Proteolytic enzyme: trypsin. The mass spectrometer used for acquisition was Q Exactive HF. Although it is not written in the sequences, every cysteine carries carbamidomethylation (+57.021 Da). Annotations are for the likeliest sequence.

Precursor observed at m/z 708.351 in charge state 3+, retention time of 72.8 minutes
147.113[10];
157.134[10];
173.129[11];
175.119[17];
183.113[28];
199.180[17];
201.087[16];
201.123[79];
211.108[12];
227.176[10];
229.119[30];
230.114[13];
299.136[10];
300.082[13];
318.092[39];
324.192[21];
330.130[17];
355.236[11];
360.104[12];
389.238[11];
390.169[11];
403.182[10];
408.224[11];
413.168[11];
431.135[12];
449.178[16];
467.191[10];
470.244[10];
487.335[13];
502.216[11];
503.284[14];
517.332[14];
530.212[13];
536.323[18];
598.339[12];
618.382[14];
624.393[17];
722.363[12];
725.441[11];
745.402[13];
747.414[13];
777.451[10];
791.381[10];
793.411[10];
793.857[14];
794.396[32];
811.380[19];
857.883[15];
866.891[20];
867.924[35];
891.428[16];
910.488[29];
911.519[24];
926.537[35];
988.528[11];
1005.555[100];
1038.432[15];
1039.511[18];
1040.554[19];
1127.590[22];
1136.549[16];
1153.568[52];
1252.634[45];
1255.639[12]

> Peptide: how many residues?
The peptide has 18 residues.

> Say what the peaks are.
147.113 (y1), 201.123 (a2), 211.108 (b2-H2O), 229.119 (b2), 324.192 (b3-H2O), 330.130 (internal DDV), 360.104 (internal EDD), 389.238 (y3), 517.332 (y4), 618.382 (y5), 747.414 (y6), 791.381 (y13++), 867.924 (b15++), 891.428 (y15++), 910.488 (y7), 1039.511 (y8), 1136.549 (y9-NH3), 1153.568 (y9), 1252.634 (y10)

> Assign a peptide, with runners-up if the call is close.
EVIAEDDVVNEYETKLEK (99%)
Another precursor seems to contribute: DSDIKSYNDIAGHSTQVVQGNTTVPMLQKFNK (5+, m/z 707.96): 318.092 (b3), 408.224 (y3), 1005.555 (y8), 1038.432 (b9)